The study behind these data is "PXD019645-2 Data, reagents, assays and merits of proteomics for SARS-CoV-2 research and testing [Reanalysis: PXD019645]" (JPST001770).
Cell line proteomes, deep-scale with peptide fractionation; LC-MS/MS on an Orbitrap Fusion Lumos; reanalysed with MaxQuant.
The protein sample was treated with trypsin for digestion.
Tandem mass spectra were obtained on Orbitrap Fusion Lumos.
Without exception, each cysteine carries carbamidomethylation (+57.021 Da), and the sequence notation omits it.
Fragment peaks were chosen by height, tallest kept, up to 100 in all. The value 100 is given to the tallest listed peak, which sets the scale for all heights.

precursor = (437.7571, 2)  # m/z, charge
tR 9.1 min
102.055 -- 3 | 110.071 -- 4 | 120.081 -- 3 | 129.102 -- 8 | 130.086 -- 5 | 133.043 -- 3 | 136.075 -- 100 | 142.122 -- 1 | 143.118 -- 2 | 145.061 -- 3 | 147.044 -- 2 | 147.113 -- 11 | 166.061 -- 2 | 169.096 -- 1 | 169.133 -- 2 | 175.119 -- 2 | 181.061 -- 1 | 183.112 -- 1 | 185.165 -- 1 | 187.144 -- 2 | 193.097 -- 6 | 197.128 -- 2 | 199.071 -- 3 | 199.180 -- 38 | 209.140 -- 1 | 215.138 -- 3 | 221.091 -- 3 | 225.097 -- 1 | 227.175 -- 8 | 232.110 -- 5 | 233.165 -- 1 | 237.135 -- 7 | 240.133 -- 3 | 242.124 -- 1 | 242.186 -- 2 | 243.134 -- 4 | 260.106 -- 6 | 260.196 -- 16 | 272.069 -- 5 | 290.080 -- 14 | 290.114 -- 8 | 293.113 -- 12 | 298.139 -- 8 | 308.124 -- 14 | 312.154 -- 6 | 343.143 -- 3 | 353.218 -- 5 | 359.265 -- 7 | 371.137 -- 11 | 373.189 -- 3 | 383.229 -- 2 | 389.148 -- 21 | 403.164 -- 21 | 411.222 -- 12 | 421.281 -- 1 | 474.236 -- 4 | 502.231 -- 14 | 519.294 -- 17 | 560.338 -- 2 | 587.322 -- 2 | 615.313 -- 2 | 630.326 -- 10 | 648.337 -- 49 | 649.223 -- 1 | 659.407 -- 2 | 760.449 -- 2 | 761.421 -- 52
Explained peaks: y1 +K at 147.113 | y2 +I at 260.196 | y3 +V at 359.265 | y4 +C at 519.294 | y5 +E at 648.337 | y6 +L at 761.421 | b2 +IL at 227.175 | b5 +ECV at 615.313 | y1-H2O at 129.102 | y1-NH3 at 130.086 | y2-H2O at 242.186 | y5-H2O at 630.326 | a2 at 199.180 | a5 at 587.322 | int ECV-H2O at 371.137 | int CVI at 373.189 | int ECV at 389.148 | int LEC at 403.164 | int LECV at 502.231 | immonium E at 102.055 | immonium C(cam) at 133.043
Sequences that fit:
1) ILECVIK (99%)
Molecular formula: C39H71N9O11S
Share of listed intensity explained: 52%
Bonds covered: 6 of 6
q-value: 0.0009